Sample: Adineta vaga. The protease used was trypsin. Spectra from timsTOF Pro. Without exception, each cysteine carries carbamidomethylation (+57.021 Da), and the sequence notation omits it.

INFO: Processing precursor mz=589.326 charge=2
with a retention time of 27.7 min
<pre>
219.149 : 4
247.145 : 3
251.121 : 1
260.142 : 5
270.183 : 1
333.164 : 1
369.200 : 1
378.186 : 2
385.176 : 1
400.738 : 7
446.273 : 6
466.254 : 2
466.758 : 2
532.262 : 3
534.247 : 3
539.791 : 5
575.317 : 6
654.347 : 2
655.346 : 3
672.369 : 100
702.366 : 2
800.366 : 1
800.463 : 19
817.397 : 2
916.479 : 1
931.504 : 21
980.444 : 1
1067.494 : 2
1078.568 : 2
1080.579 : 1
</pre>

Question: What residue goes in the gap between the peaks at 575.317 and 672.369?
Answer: The difference is 97.052, which corresponds to proline (P), residue mass 97.053.

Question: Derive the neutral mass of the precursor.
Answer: 1176.637 Da [(m/z − 1.00728) × 2].

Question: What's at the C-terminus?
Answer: Arginine, written R.

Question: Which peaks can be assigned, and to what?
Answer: [(446.273, "y4"), (575.317, "y5"), (672.369, "y6"), (800.463, "y7"), (400.738, "y7 2+"), (931.504, "y8"), (466.254, "y8 2+"), (1078.568, "y9"), (539.791, "y9 2+"), (247.145, "b2"), (378.186, "b3"), (655.346, "y6-NH3"), (219.149, "a2"), (260.142, "MK internal")]

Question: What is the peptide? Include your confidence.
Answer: VFMKPESALR
Chance of being right: 0.99

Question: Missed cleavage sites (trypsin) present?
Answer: None were missed.

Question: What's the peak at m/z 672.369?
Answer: The m/z 672.369 peak is y6, meaning the last 6 residues (PESALR), charge 1+.